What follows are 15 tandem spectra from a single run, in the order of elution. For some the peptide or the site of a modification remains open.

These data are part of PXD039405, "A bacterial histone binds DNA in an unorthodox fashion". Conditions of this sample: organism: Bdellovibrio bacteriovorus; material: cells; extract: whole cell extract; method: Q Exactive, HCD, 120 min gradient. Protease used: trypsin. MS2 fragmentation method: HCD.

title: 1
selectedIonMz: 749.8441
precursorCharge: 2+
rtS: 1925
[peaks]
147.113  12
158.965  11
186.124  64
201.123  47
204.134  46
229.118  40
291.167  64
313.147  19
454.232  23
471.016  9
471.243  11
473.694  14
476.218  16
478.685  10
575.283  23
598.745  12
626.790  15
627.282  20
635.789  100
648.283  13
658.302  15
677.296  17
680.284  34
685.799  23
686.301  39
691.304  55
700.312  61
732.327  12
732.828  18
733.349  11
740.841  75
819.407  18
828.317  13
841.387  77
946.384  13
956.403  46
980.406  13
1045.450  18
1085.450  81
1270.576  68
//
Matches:
1) VEGKEDHEVYSGK, carrying a sodium ion in place of a proton (+21.982 Da) at an undetermined site (0.90)
Annotated peaks: {"y1": 147.113, "y2-H2O": 186.124, "a2": 201.123, "y2": 204.134, "b2": 229.118, "y3": 291.167, "y4": 454.232, "b8++": 473.694, "y11-H2O++": 626.790, "y11-NH3++": 627.282, "y11++": 635.789, "b11++": 648.283, "b6": 680.284, "y12-H2O++": 691.304, "y12++": 700.312, "parent-H2O++": 740.841, "y7": 819.407, "b8": 946.384, "y8": 956.403, "b9": 1045.450, "y9": 1085.450, "y11": 1270.576}

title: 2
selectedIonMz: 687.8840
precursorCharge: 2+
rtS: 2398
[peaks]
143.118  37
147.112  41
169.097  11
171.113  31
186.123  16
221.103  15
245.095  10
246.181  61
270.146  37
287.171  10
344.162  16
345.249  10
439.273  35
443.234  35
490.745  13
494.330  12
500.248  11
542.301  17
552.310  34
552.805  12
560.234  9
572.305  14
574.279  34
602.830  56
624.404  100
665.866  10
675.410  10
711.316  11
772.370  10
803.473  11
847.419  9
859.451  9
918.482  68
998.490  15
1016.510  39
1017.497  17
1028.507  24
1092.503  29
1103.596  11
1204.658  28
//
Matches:
1) AVTK[+57.0215]DQTSQIVK (0.75)
2) something else (0.25)
Annotated peaks: {"a2": 143.118, "y1": 147.112, "b2": 171.113, "y2": 246.181, "int. TK[+57.0215]": 287.171, "b4-H2O": 439.273, "b9-NH3++": 500.248, "y9++": 552.310, "b5": 572.305, "y10++": 602.830, "y6": 675.410, "y7": 803.473, "y8": 918.482, "b9-H2O": 998.490, "b9": 1016.510, "y9": 1103.596, "y10": 1204.658}

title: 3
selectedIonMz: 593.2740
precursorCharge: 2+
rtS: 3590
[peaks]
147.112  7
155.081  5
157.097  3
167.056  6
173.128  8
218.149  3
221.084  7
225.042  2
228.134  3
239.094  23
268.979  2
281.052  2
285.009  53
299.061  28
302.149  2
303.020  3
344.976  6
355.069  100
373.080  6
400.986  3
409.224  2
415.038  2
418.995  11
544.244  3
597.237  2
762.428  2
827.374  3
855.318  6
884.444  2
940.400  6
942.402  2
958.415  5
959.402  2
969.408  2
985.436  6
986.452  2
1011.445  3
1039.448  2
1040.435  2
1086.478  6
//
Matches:
1) VGAMTDEEIAK and a sodium ion in place of a proton (+21.982 Da), position not fixed by the fragments (0.40)
2) something else (0.60)
Annotated peaks: {"y1": 147.112, "b2": 157.097, "y2": 218.149, "b3": 228.134, "y7": 827.374, "b8": 855.318, "y8-H2O": 940.400, "y8": 958.415, "y9-H2O": 1011.445, "y10": 1086.478}

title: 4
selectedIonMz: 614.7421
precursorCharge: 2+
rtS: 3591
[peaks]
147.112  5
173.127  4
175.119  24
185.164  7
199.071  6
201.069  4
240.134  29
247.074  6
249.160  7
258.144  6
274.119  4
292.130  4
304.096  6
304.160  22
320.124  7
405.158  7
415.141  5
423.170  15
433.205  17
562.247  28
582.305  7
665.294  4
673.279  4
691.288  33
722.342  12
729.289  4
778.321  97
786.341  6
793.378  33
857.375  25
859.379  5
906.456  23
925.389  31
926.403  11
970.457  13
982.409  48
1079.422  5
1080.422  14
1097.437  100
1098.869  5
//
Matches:
1) MN[+0.9840]GFSEEEER (0.99)
PTMs: deamidation on N2 | Elemental formula: C49H73N13O22S | Calculated mass: 1227.4714 Da | Precursor error: -1.4 ppm
Annotated peaks: {"y1": 175.119, "b2": 247.074, "int. GFS-H2O": 274.119, "int. GFS": 292.130, "b3": 304.096, "y2": 304.160, "int. N[+0.9840]GF": 320.124, "y3": 433.205, "y4": 562.247, "y5-H2O": 673.279, "y5": 691.288, "y6": 778.321, "y7": 925.389, "y8": 982.409, "y9-H2O": 1079.422, "y9": 1097.437}

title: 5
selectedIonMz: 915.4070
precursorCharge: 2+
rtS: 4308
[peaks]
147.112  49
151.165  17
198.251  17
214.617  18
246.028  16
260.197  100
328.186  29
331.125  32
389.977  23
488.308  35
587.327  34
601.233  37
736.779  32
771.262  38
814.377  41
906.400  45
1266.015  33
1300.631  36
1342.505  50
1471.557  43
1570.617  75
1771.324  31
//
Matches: no confident match

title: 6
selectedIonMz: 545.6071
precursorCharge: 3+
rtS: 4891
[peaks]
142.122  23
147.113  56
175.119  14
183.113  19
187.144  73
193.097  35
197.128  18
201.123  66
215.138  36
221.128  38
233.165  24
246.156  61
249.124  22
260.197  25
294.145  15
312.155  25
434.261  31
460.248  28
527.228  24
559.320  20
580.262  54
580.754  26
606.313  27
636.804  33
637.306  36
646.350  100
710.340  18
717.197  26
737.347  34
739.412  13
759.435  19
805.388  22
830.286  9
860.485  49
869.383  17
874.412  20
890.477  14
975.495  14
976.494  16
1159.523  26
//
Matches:
1) ITFLGNNHMGDSSLK as its M+1 isotope (0.99)
PTMs: none | Elemental formula: C70H112N20O23S | Calculated mass: 1632.7930 Da
Annotated peaks: {"y1": 147.113, "int. SL-H2O": 183.113, "a2": 187.144, "b2-H2O": 197.128, "int. SL": 201.123, "b2": 215.138, "int. TF-CO": 221.128, "int. TF": 249.124, "y2": 260.197, "y4": 434.261, "y11++": 580.262, "y6": 606.313, "y12++": 636.804, "y12++ iso1": 637.306, "b6": 646.350, "y13++": 710.340, "y7": 737.347, "y8": 874.412, "y11": 1159.523}

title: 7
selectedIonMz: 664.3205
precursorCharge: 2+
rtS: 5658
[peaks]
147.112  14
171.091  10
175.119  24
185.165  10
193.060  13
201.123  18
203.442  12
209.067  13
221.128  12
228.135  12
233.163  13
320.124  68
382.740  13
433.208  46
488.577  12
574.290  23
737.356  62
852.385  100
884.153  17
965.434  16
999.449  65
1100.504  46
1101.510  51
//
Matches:
1) GAVTFDYGN[+0.9840]NLR (0.65)
2) GAVTFDYGNN[+0.9840]LR (0.30)
Annotated peaks (first sequence): {"y1": 175.119, "int. VT": 201.123, "b3": 228.135, "y5": 574.290, "y6": 737.356, "y7": 852.385, "y8": 999.449, "y9": 1100.504, "y9 iso1": 1101.510}

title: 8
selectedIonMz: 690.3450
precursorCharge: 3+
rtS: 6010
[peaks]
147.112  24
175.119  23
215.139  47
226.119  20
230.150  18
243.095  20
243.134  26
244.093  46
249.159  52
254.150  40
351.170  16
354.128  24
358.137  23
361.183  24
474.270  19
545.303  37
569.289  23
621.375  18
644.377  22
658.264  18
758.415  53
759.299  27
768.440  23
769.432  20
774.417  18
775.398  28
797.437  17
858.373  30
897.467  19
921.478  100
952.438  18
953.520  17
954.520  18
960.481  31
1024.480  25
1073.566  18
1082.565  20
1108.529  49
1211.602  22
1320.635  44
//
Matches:
1) C[+57.0215]RPEDTVQEGQFTVVFR as its M+1 isotope (0.80)
2) C[+57.0215]RPEDTVQ[+0.9840]EGQFTVVFR (0.10)
Annotated peaks (first sequence): {"y1": 175.119, "y5": 621.375, "b5": 658.264, "b6": 759.299, "y6": 768.440, "b7": 858.373, "y8": 953.520, "y8 iso1": 954.520, "y9": 1082.565}

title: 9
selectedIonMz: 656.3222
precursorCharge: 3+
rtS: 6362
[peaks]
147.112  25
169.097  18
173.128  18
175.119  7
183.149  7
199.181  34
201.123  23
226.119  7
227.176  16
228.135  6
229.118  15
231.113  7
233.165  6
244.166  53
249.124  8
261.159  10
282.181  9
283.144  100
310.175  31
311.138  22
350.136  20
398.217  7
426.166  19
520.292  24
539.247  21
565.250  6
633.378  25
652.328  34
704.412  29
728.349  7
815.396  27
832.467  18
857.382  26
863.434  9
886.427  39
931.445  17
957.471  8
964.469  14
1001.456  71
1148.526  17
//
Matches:
1) LFHASDADYNGAALMLTR as its M+1 isotope (0.90)
PTMs: none | Elemental formula: C86H132N24O27S | Calculated mass: 1964.9414 Da
Annotated peaks: {"y1": 175.119, "a2": 233.165, "b2": 261.159, "b3": 398.217, "y4": 520.292, "y5": 633.378, "y6": 704.412, "y8": 832.467, "b8": 857.382}

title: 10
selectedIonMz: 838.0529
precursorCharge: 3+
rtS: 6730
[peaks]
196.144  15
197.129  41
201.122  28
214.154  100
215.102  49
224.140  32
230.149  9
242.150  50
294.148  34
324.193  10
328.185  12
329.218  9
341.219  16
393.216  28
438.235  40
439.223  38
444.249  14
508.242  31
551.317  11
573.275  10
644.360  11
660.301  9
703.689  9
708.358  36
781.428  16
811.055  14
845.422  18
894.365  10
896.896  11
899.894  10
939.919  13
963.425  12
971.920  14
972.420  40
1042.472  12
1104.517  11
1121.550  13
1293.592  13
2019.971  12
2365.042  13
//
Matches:
1) QIVDISGC[+57.0215]DETGDYLHSIDVM[+15.9949]K as its M+1 isotope (0.99)
PTMs: carbamidomethylation on C8 and oxidation on M21 | Elemental formula: C105H167N27O40S2 | Calculated mass: 2510.1305 Da
Annotated peaks: {"int. IS": 201.122, "a2": 214.154, "int. VD": 215.102, "b2-H2O": 224.140, "y2-CH4SO": 230.149, "b2": 242.150, "y2": 294.148, "b3-NH3": 324.193, "int. IVD": 328.185, "y3-CH4SO": 329.218, "b3": 341.219, "y3": 393.216, "b4-H2O": 438.235, "b4-NH3": 439.223, "y4": 508.242, "b5-H2O": 551.317, "y6-CH4SO": 644.360, "y6": 708.358, "y7": 845.422, "y15++": 899.894, "y17++": 971.920, "y17++ iso1": 972.420, "y9": 1121.550, "y11": 1293.592, "b21": 2365.042}

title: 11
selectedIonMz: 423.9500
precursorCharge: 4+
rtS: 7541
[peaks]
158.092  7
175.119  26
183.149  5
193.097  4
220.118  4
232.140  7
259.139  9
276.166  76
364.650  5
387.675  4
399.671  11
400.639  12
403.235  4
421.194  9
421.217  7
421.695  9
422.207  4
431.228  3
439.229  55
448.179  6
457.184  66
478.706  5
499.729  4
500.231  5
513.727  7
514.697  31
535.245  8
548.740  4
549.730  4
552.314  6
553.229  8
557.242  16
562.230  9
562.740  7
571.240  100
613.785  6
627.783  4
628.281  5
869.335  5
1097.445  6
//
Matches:
1) LGYPITDDLDIYTR plus a calcium ion in place of two protons (+37.947 Da), site not determined (0.40)
2) something else (0.60)
Annotated peaks: {"y1-NH3": 158.092, "y1": 175.119, "y3++": 220.118, "y2-NH3": 259.139, "y2": 276.166, "a4": 403.235, "y3-H2O": 421.217, "y3-NH3": 422.207, "b4": 431.228, "y3": 439.229, "y4": 552.314}

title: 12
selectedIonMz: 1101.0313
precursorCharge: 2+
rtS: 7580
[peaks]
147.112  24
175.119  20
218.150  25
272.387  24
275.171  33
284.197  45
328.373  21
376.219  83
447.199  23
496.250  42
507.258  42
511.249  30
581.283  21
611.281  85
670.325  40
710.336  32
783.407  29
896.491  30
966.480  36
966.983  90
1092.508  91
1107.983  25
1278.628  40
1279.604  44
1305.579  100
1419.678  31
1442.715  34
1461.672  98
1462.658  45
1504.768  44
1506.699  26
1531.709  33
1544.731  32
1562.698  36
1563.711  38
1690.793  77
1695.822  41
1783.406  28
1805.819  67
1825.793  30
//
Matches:
1) GPDGALGGANLGTSDLLYMTGAK plus a sodium ion in place of a proton (+21.982 Da), site not determined (0.40)
2) something else (0.60)
Annotated peaks: {"y1": 147.112, "y2": 218.150, "y3": 275.171, "y4": 376.219, "y5": 507.258, "b6": 511.249, "y6": 670.325, "y7": 783.407, "y8": 896.491, "y20++": 966.480, "parent-NH3++": 1092.508, "b15": 1305.579, "y17": 1690.793}

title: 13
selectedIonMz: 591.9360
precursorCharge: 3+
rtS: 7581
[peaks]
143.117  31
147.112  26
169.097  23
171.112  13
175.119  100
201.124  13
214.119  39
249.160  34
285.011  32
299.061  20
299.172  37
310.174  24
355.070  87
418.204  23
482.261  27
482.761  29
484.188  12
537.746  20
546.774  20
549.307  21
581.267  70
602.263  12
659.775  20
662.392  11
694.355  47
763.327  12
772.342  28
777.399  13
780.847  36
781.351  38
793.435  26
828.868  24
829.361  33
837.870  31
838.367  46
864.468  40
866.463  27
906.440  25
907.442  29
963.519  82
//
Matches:
1) VNLEDEAASIIYQDR plus a calcium ion in place of two protons (+37.947 Da), site not determined (0.90)
Annotated peaks: {"y1": 175.119, "b2": 214.119, "b3-NH3": 310.174, "y3": 418.204, "y4": 581.267, "y10++": 602.263, "y11++": 659.775, "y5": 694.355, "y13-NH3++": 772.342, "y13++": 780.847, "y13++ iso1": 781.351, "y14-H2O++": 828.868, "y14-NH3++": 829.361, "y14++": 837.870, "y14++ iso1": 838.367}

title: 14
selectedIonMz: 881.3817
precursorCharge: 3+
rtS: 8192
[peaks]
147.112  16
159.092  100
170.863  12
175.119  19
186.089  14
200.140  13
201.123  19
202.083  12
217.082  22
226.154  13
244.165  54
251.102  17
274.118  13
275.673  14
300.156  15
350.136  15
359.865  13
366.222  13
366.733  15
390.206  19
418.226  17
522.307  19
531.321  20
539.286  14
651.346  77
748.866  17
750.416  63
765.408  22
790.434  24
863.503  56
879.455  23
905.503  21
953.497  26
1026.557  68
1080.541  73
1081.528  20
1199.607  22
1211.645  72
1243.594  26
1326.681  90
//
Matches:
1) TDWGDN[+0.9840]GGFVSDFYSNNSFLSSPK (0.90)
PTMs: deamidation on N6 | Elemental formula: C118H160N28O42 | Calculated mass: 2641.1245 Da | Precursor error: -0.5 ppm
Annotated peaks: {"y1": 147.112, "immonium W": 159.092, "b2": 217.082, "y2-H2O": 226.154, "y2": 244.165, "int. SDF": 350.136, "y4": 418.226, "y7": 765.408, "y8": 879.455, "y11": 1243.594}

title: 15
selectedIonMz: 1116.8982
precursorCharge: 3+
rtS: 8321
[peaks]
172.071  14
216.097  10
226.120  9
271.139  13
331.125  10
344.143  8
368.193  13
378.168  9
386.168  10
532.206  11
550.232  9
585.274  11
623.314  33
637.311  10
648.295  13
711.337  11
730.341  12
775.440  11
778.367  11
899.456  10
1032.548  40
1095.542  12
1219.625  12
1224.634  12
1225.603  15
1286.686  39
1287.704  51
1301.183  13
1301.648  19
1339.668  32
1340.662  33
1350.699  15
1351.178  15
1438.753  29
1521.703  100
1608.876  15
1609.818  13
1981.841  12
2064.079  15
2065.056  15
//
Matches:
1) NGVDYVVYMGSVPEMLGHLPVTDVGPFEVVK as its M+1 isotope (0.90)
PTMs: none | Elemental formula: C153H235N35O45S2 | Calculated mass: 3346.6618 Da
Annotated peaks: {"b2": 172.071, "b3": 271.139, "int. VDY": 378.168, "b4": 386.168, "b5-NH3": 532.206, "b6": 648.295, "b7-NH3": 730.341, "y7": 775.440, "y19++": 1032.548, "y23++": 1219.625, "y12": 1286.686, "y24++": 1301.183, "y25++": 1350.699, "y19": 2064.079}